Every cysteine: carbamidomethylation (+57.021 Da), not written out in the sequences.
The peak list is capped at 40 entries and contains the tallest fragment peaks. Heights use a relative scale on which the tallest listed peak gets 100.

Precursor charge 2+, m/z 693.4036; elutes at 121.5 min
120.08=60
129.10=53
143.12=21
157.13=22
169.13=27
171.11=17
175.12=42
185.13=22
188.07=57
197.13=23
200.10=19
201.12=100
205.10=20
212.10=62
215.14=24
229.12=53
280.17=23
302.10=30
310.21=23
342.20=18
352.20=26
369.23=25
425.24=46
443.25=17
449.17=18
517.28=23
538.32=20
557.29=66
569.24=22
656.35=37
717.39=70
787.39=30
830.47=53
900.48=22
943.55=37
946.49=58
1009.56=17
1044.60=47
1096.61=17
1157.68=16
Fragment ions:
mz,ion
175.12,y1
517.28,y4
717.39,y6
830.47,y7
943.55,y8
1044.60,y9
1157.68,y10
229.12,b2
342.20,b3
443.25,b4
425.24,b4-H2O
538.32,b5-H2O
201.12,a2
Possible peptides:
  DILTLISIVQDR - 0.99
PTMs: none | Calculated mass: 1384.7926 Da | Precursor mass error: +0.0 ppm | Intensity explained: 39% | Bond coverage: 7 of 11 | Measured neutral mass: 1384.793 Da | Residues whose order the peaks leave open: D1-I2, S7-I8, V9-D11

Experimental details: Experimental condition: organism: Clostridium kluyveri-dominated enrichment culture; material: cell pellet; medium: mineral medium. The proteins were cleaved with trypsin. Data were collected with HCD fragmentation on Q Exactive.